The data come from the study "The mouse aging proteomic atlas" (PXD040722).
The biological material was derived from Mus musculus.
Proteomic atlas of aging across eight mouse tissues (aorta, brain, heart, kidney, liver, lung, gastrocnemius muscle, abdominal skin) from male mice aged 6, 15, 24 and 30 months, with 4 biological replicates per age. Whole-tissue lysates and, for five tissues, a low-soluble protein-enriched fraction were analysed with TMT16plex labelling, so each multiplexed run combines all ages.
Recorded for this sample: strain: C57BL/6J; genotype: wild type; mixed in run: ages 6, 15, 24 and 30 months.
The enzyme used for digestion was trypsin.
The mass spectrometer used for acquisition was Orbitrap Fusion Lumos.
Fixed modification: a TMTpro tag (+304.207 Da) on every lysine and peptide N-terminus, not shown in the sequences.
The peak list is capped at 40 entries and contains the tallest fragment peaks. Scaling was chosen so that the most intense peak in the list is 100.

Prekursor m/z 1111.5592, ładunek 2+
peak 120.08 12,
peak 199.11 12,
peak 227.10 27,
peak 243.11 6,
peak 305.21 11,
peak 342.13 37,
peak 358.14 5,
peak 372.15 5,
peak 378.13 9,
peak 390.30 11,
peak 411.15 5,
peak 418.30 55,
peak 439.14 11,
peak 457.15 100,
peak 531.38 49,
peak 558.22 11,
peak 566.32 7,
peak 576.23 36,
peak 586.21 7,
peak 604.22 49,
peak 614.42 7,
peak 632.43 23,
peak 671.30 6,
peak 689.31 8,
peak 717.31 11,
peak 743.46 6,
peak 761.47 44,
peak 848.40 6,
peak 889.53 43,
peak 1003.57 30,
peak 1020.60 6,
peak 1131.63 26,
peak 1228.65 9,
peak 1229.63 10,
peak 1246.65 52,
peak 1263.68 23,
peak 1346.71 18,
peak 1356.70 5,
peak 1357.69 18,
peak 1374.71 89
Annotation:
  848.40 y7
  418.30 b1
  531.38 b2
  632.43 b3
  761.47 b4
  889.53 b5
  1003.57 b6
  1131.63 b7
  1246.65 b8
  1374.71 b9
  614.42 b3-H2O
  743.46 b4-H2O
  1228.65 b8-H2O
  1229.63 b8-NH3
  1356.70 b9-H2O
  1357.69 b9-NH3
  390.30 a1
  1346.71 a9
  199.11 PE-CO internal
  227.10 PE internal
  243.11 QN internal
  342.13 PED internal
  358.14 NQD internal
  372.15 EQN internal
  378.13 DDF internal
  457.15 PEDD internal
  604.22 PEDDF internal
  717.31 PEDDFI internal
  120.08 imm F
  305.21 tag ion
Hits:
1. ILTEQNQDQPEDDFII (confidence 0.99)
Modified residues: only the fixed ones
Chemical formula: C91[13C]7H153N21[15N]2O35
Theoretical neutral mass: 2221.1075 Da
Cleavages seen: 9 of 15
Protein match: Serglycin (Srgn, P13609)
Position in protein: 137-152
Precursor neutral mass: 2221.104 Da